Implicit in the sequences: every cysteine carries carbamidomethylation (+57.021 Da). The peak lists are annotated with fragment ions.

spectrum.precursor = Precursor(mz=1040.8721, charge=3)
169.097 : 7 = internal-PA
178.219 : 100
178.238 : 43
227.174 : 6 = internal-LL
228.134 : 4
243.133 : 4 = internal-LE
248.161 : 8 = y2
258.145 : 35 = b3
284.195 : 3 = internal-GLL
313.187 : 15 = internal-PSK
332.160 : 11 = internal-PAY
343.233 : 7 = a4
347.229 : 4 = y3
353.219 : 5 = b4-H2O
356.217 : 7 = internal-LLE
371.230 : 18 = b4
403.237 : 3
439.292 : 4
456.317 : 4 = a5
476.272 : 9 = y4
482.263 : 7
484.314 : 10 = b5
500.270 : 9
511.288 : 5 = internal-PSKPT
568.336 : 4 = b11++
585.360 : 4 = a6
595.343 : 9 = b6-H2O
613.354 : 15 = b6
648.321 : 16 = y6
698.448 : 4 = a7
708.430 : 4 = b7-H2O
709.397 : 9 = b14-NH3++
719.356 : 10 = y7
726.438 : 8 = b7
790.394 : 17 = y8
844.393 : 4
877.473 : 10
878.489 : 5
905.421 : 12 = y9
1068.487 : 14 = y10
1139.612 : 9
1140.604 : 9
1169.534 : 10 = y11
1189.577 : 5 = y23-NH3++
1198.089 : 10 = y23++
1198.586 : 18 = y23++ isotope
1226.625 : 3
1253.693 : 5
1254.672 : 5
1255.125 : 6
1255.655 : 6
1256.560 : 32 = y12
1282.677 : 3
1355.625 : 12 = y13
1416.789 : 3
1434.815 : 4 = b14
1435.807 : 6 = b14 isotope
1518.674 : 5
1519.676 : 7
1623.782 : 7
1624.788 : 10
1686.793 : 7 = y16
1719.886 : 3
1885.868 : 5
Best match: SGLLLELPSKPTPTPAYVSTYDAAGDEVTK (prob. 0.99)
Elemental formula: C140H222N32O48; Mass error: +1.0 ppm; Intensity explained: 58%; Backbone bonds with an ion: 18 of 29; Residues the ladder does not order: S1-L3, P8-P11, T12-T14, P15-Y17, G25-D26, T29-K30

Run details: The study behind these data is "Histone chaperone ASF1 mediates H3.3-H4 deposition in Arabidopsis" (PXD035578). The sample originates from Arabidopsis thaliana. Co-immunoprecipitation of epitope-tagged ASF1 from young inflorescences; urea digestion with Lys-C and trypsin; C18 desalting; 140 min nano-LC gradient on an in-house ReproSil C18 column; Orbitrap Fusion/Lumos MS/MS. Experimental condition: strain: Col-0; method: IP-MS, 140 min gradient, Orbitrap. Proteins were cut into peptides with trypsin. Precursors were fragmented using HCD.